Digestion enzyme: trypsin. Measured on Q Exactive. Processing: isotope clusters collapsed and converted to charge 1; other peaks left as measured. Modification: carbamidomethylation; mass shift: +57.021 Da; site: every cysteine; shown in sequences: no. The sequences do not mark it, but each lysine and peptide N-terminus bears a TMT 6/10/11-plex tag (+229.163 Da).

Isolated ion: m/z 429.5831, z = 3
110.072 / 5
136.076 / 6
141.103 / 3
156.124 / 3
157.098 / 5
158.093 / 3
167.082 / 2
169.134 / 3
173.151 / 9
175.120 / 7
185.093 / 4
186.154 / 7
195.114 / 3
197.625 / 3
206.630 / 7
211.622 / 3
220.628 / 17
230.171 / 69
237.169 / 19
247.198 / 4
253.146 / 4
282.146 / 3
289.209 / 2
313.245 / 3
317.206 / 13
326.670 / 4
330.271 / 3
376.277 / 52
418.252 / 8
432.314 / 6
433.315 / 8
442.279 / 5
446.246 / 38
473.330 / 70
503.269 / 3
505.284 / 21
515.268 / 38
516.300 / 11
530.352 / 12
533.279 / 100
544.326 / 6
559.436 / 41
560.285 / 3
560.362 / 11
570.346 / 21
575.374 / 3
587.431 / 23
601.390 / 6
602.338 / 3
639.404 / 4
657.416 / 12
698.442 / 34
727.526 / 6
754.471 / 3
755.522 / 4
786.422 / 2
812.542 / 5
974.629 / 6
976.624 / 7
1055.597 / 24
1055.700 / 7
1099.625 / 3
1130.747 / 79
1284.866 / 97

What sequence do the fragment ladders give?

The precursor appears at m/z 429.5831 with charge 3+; its neutral mass is 1285.727 Da.

Beginning at water plus a proton (19.018), read the y ions from the C-terminus:
y1 376.277: +357.259 = K(+229.16)
y2 473.330: +97.053 = P
y3 560.362: +87.032 = S
y4 657.416: +97.054 = P
y5 754.471: +97.055 = P
From the end of the y ladder to the whole peptide (MH+): 532.26 = a gap, not read here

Series: b; read from: N-terminus; start: a proton (1.007):
b1 317.206: +316.199 = S with the terminal +229.16
b2 446.246: +129.040 = E
b3 533.279: +87.033 = S

We match the spectrum to SESPPSPK, calculated mass 1285.728 Da.

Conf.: 0.99
What each peak is: y1+ at 376.277 | y2+ at 473.330 | y2++ at 237.169 | y3+ at 560.362 | y4+ at 657.416 | y5+ at 754.471 | b1+ at 317.206 | b2+ at 446.246 | b3+ at 533.279 | y4-H2O+ at 639.404 | b3-H2O+ at 515.268 | a1+ at 289.209 | a2+ at 418.252 | a3+ at 505.284 | SPP internal at 282.146 | cleaved tag at 230.171